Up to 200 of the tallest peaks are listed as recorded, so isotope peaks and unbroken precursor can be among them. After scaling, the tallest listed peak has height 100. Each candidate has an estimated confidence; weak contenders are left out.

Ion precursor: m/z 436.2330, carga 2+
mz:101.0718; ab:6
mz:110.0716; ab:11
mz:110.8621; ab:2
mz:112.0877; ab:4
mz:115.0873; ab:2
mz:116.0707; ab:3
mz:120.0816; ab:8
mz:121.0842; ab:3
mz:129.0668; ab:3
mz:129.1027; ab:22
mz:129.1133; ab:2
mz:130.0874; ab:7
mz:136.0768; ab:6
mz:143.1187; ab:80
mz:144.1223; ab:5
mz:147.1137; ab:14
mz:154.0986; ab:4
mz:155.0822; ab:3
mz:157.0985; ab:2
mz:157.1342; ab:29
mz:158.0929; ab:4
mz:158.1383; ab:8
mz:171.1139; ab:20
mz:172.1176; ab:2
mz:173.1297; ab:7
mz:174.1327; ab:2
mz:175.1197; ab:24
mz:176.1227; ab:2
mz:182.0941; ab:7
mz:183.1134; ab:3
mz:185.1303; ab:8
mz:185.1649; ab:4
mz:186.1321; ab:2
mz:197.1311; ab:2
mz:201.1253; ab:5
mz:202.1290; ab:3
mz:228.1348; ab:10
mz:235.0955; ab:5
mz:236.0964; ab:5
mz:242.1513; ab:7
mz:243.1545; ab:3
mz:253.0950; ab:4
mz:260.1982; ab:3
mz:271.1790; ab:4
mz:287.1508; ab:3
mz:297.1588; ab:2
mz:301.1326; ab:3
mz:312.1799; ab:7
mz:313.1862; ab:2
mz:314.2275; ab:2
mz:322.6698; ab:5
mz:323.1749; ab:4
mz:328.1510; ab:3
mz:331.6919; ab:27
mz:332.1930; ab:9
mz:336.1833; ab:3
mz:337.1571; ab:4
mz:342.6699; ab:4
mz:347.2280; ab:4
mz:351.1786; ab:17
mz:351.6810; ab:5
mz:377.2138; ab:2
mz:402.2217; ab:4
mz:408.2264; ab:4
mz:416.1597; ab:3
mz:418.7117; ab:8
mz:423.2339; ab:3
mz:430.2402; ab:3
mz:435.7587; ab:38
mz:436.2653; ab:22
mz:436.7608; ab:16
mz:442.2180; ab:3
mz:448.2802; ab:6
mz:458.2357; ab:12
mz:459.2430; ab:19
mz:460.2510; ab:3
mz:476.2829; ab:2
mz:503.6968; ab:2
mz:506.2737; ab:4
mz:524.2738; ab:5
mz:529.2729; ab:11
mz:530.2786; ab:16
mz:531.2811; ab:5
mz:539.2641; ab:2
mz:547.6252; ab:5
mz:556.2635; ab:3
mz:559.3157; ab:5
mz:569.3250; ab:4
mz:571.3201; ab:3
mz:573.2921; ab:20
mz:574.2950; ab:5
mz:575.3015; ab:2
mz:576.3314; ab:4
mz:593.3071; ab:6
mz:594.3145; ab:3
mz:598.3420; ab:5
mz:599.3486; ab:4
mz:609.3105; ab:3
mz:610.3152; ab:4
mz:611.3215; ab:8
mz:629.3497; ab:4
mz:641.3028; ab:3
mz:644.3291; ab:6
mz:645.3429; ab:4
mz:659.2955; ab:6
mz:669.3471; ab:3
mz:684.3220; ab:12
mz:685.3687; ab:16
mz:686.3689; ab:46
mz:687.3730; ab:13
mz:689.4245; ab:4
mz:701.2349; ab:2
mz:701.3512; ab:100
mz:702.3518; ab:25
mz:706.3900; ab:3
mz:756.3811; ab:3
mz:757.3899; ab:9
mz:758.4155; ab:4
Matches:
  GIGANFHR (near certain)
Monoisotopic mass: 870.4460 Da | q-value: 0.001 | Protein: Aldehyde oxidase and xanthine dehydrogenase, a/b hammerhead domain protein (DEACI_0286, A0A8S0WR06) | Location: 161-168 | Species: Acididesulfobacillus acetoxydans | Stretches of unproven order: G1-I2
Fragment ions:
ion	m/z
y6	701.35
a2	143.12
y6 M+1	702.35
y1	175.12
b2	171.11
y4	573.29
y3	459.24
y6(2+)	351.18
y6-NH3	684.32
immonium H	110.07
b3	228.13
immonium F	120.08
y2	312.18
internal IGA	242.15
internal GA-CO	101.07
y5	644.33
y4 M+1	574.30
y6(2+) M+1	351.68
a2 M+1	144.12
y5(2+)	322.67
y1-NH3	158.09
y6-NH3(2+)	342.67
y5(2+) M+1	323.17
immonium R-NH3	112.09
y3-NH3	442.22
y4(2+)	287.15
y3 M+1	460.25
internal GA	129.07
y4-NH3	556.26
y1 M+1	176.12
y2 M+1	313.19
immonium R	129.11
b2 M+1	172.12
y4 M+2	575.30

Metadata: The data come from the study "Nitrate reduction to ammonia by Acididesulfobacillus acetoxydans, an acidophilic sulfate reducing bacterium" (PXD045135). The sample material stems from Acididesulfobacillus acetoxydans. Experimental condition: strain: DSM 29876; material: cells; medium: anoxic basal medium with glycerol and yeast extract; time: mid-exponential phase; treatment: nitrate as electron acceptor (20 mM nitrate). Enzymatic digestion was performed using trypsin. The instrument in this experiment was Orbitrap Exploris 480; ions were fragmented by HCD.